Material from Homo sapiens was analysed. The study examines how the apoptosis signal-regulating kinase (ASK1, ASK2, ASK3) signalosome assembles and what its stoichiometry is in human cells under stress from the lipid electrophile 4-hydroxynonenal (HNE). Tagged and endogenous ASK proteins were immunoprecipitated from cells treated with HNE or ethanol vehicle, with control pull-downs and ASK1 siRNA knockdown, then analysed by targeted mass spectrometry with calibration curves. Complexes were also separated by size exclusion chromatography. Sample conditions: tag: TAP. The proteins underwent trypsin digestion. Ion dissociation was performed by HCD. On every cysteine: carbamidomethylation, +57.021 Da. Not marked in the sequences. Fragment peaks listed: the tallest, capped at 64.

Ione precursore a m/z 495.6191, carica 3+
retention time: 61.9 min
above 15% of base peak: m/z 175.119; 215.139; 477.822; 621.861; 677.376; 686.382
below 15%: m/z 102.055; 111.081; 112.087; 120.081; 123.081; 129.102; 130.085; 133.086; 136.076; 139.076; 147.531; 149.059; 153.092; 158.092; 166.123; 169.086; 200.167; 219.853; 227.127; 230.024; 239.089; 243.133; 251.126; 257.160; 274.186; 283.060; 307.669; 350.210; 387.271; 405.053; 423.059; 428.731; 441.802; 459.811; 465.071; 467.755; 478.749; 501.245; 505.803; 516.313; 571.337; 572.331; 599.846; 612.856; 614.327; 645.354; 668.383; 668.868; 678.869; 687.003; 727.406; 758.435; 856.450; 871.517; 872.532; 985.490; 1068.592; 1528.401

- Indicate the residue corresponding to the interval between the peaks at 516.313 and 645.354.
  With a residue mass of 129.043, glutamate (E) matches the gap of 129.041.

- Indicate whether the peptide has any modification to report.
  No, none.

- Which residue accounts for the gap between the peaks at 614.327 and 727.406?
  Peak-to-peak difference 113.079; matches leucine or isoleucine (L/I), residue mass 113.084.

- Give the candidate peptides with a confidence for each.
  IETNRLLEELVR, probability 99%

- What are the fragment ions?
  y_10 2+ = 621.861, y_11 2+ = 686.382, a_2 = 215.139, y_11-H2O 2+ = 677.376, y_1 = 175.119, b_2 = 243.133, y_4 = 516.313, y_5 = 645.354, y_3 = 387.271, b_6 = 727.406, y_7 = 871.517, b_5 = 614.327, y_6 = 758.435, y_9 2+ = 571.337, y_10-H2O 2+ = 612.856, imm. E = 102.055, y_2 = 274.186, imm. R-NH3 = 112.087, y_2-NH3 = 257.160, y_8-NH3 2+ = 505.803, y_1-NH3 = 158.092, b_5 2+ = 307.669

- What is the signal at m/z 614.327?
  At m/z 614.327 the ion is b_5, which denotes the first 5 residues (IETNR), charge 1+.

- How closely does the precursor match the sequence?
  The expected m/z is 495.6192, making the error -0.2 ppm.